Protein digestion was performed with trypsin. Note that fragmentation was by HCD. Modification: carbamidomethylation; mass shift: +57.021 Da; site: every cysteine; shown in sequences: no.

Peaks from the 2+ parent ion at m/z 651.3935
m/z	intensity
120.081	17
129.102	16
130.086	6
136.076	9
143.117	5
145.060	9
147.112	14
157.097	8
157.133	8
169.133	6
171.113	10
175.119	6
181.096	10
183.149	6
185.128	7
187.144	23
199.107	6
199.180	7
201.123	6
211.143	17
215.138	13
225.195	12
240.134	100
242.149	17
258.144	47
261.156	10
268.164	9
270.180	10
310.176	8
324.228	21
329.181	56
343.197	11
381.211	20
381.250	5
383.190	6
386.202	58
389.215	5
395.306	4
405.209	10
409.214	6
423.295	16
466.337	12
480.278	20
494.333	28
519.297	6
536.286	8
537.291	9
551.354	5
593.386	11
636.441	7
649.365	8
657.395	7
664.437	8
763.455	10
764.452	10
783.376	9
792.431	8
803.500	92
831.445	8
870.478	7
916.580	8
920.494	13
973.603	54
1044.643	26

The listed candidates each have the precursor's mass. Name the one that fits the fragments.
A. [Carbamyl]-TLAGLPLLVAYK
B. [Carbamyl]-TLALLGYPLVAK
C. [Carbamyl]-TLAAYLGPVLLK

A. In terms of matched b and y ions, the counts are 12 for A, 6 for B and 6 for C.

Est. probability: 99%
Peak identities: 240.134 -> b2-H2O+ | 803.500 -> y7+ | 386.202 -> b4+ | 329.181 -> b3+ | 973.603 -> y9+ | 258.144 -> b2+ | 494.333 -> internal PLLVA | 1044.643 -> y10+ | 324.228 -> internal LPL | 480.278 -> y4+ | 381.211 -> y3+ | 242.149 -> internal LAG | 211.143 -> internal LP | 423.295 -> internal PLLV | 129.102 -> y1-H2O+ | 147.112 -> y1+ | 171.113 -> internal GL | 145.060 -> b1+ | 268.164 -> internal GLP | 136.076 -> immonium Y | 310.176 -> y2+ | 157.133 -> internal LA-CO | 916.580 -> y8+ | 185.128 -> internal LA | 657.395 -> internal PLLVAY | 130.086 -> y1-NH3+ | 183.149 -> internal LP-CO | 381.250 -> internal GLPL | 143.117 -> internal GL-CO